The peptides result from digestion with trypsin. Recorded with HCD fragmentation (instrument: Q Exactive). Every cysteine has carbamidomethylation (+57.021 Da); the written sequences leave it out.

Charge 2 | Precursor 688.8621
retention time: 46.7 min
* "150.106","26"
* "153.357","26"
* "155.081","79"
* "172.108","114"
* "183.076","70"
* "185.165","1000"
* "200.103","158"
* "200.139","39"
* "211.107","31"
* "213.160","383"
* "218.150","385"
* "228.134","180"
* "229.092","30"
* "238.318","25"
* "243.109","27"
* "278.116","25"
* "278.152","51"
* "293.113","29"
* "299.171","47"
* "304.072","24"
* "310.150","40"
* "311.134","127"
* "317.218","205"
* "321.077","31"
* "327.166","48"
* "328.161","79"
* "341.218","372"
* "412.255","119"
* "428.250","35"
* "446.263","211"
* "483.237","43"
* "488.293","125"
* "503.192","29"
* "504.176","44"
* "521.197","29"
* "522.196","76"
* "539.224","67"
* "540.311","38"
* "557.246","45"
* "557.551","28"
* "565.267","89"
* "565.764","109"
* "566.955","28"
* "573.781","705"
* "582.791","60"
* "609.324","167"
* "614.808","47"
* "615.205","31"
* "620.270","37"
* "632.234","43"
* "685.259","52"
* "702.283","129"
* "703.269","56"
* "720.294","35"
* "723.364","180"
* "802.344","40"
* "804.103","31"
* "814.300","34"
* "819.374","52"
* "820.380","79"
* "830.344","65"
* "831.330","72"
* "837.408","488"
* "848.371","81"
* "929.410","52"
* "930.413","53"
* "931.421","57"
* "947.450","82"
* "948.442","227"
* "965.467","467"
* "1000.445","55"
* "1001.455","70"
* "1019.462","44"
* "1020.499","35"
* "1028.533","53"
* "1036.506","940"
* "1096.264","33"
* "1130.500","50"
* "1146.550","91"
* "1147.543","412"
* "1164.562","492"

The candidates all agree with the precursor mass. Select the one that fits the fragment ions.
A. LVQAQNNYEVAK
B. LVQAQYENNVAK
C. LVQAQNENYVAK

A; LVQAQNNYEVAK. The b and y ions that match come to 15 for A, 12 for B and 13 for C.

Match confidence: confident
Assigned peaks: 218.150: y(2)+; 317.218: y(3)+; 446.263: y(4)+; 609.324: y(5)+; 723.364: y(6)+; 837.408: y(7)+; 965.467: y(8)+; 483.237: y(8)++; 1036.506: y(9)+; 1164.562: y(10)+; 582.791: y(10)++; 213.160: b(2)+; 341.218: b(3)+; 412.255: b(4)+; 540.311: b(5)+; 200.139: y(2)-H2O+; 428.250: y(4)-H2O+; 820.380: y(7)-NH3+; 947.450: y(8)-H2O+; 948.442: y(8)-NH3+; 1146.550: y(10)-H2O+; 1147.543: y(10)-NH3+; 573.781: y(10)-H2O++; 185.165: a(2)+; 172.108: internal-QA-CO; 200.103: internal-QA; 228.134: internal-VQ; 229.092: internal-NN; 243.109: internal-QN; 278.116: internal-NY; 293.113: internal-YE; 299.171: internal-VQA; 328.161: internal-QAQ; 521.197: internal-NNYE